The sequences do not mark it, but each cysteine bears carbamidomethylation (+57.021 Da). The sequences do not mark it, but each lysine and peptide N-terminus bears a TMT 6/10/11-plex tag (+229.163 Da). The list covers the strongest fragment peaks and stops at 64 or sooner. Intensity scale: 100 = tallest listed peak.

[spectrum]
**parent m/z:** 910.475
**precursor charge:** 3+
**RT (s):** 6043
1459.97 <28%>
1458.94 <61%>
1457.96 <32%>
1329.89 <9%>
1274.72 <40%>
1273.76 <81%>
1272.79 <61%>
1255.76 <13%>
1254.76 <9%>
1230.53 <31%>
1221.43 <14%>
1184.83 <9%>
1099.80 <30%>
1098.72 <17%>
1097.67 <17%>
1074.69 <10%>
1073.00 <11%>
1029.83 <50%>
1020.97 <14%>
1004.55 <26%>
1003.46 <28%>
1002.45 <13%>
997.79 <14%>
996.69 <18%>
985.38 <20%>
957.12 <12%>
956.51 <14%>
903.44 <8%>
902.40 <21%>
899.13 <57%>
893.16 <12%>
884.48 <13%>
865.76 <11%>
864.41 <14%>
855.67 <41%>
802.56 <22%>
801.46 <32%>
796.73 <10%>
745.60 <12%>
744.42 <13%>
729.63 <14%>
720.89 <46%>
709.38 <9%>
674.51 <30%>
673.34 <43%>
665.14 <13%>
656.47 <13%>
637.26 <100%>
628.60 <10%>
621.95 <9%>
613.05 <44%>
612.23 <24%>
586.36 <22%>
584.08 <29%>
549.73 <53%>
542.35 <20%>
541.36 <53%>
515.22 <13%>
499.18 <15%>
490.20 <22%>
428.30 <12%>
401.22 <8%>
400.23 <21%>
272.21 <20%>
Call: VVIPASSITSGSEPTATTGASADQPR (0.99)
Chemical formula: C112[13C]4H194N31[15N]O43
Intensity explained: 40%
Backbone bonds with an ion: 18 of 25
Protein: Epithelial splicing regulatory protein 2 (PAPYR_3049, A0ABQ8UNQ8)
Location: 245-270
Species: Paratrimastix pyriformis
Neutral mass: 2728.403 Da
Annotated peaks:
ion	m/z
y2	272.21
y3	400.23
y4	515.22
y5	586.36
y6	673.34
y7	744.42
y8	801.46
y9	902.40
y10	1003.46
y11	1074.69
y13	1272.79
y13++	637.26
b2	428.30
b3	541.36
b5	709.38
b6	796.73
b8	996.69
b9	1097.67
b10	1184.83
b13	1457.96
b13++	729.63
b16++	864.41
b21++	1073.00
y9-H2O	884.48
b3 M+1	542.35
y9 M+1	903.44
b8 M+1	997.79

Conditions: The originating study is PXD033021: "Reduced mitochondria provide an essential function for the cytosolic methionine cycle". The sample was obtained from Paratrimastix pyriformis. Experimental condition: material: cells; tmt channels: differential centrifugation subcellular fractions (LOPIT). The peptides result from digestion with trypsin. Fragment spectra were generated by CID and measured on Orbitrap Fusion. Fragment m/z values are accurate only to about 0.5.